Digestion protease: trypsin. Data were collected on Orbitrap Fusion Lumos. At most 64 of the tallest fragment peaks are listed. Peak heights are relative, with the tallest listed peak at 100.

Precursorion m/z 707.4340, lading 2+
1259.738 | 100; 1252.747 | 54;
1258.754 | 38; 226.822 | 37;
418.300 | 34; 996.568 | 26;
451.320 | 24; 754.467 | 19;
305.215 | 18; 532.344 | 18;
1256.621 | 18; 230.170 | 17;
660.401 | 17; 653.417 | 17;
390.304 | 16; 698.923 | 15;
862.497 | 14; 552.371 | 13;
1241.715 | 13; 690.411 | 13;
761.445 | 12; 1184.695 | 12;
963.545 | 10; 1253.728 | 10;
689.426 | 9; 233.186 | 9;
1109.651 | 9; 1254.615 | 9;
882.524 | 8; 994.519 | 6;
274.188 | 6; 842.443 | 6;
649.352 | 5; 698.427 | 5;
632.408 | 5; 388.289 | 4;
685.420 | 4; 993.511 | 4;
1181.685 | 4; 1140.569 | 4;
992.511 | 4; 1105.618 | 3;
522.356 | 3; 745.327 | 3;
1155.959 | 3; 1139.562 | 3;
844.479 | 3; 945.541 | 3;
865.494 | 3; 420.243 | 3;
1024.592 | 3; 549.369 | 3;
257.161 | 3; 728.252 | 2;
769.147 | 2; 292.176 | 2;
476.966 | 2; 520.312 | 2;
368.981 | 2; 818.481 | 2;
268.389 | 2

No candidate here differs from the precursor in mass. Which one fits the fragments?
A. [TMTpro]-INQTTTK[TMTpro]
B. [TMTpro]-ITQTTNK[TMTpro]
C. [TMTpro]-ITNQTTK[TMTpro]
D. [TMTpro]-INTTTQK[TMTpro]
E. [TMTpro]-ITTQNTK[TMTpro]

A, which is [TMTpro]-INQTTTK[TMTpro].

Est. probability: 0.99
Ions assigned: 451.320 = y1+ | 552.371 = y2+ | 653.417 = y3+ | 754.467 = y4+ | 882.524 = y5+ | 996.568 = y6+ | 418.300 = b1+ | 532.344 = b2+ | 660.401 = b3+ | 761.445 = b4+ | 862.497 = b5+ | 963.545 = b6+ | 865.494 = y5-NH3+ | 844.479 = b5-H2O+ | 945.541 = b6-H2O+ | 390.304 = a1+ | 632.408 = a3+ | 698.427 = precursor-H2O++ | 698.923 = precursor-NH3++ | 305.215 = intact tag